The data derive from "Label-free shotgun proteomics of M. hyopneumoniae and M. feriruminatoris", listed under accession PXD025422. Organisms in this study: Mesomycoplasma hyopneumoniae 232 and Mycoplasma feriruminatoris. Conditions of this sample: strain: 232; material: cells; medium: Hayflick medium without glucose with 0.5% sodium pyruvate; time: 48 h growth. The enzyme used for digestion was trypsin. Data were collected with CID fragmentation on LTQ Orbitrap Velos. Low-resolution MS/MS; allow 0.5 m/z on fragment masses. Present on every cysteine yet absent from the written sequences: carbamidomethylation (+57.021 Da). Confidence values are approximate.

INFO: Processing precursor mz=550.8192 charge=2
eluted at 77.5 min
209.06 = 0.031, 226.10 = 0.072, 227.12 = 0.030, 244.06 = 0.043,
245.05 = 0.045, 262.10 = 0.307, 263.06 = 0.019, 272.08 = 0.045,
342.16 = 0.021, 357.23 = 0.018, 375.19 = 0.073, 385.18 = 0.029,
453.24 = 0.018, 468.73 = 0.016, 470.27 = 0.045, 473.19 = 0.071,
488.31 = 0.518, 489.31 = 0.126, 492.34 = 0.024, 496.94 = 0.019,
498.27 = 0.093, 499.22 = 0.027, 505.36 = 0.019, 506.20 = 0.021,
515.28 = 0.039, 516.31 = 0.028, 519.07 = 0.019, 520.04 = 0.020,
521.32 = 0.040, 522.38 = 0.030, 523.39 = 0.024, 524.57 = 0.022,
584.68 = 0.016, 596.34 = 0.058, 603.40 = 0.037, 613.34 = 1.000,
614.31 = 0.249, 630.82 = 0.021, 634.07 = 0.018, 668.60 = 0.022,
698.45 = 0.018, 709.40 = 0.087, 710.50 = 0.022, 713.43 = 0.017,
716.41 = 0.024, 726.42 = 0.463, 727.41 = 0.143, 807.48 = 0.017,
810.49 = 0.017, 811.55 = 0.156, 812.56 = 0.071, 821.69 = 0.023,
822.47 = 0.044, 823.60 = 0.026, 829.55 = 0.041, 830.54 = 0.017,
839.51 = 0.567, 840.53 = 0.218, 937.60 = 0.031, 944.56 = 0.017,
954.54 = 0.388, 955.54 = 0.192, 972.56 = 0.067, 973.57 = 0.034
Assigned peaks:
m/z 262.10: y(2) +DK
m/z 375.19: y(3) +I
m/z 488.31: y(4) +L
m/z 603.40: y(5) +D
m/z 716.41: y(6) +L
m/z 829.55: y(7) +I
m/z 272.08: b(2) +RD
m/z 385.18: b(3) +I
m/z 498.27: b(4) +L
m/z 613.34: b(5) +D
m/z 726.42: b(6) +L
m/z 839.51: b(7) +I
m/z 954.54: b(8) +D
m/z 596.34: b(5)-NH3
m/z 709.40: b(6)-NH3
m/z 822.47: b(7)-NH3
m/z 811.55: a(7) or y(7)-H2O
m/z 489.31: y(4) iso1
m/z 499.22: b(4) iso1
m/z 614.31: b(5) iso1
m/z 710.50: b(6)-NH3 iso1
m/z 727.41: b(6) iso1
m/z 823.60: b(7)-NH3 iso1
m/z 830.54: y(7) iso1
m/z 840.53: b(7) iso1
m/z 955.54: b(8) iso1
Possible identities:
1) RDILDLIDK - very high
Modified residues: none; Formula: C48H85N13O16; Share of listed intensity explained: 81%; Backbone bonds with an ion: 7 of 8; Species: Mesomycoplasma hyopneumoniae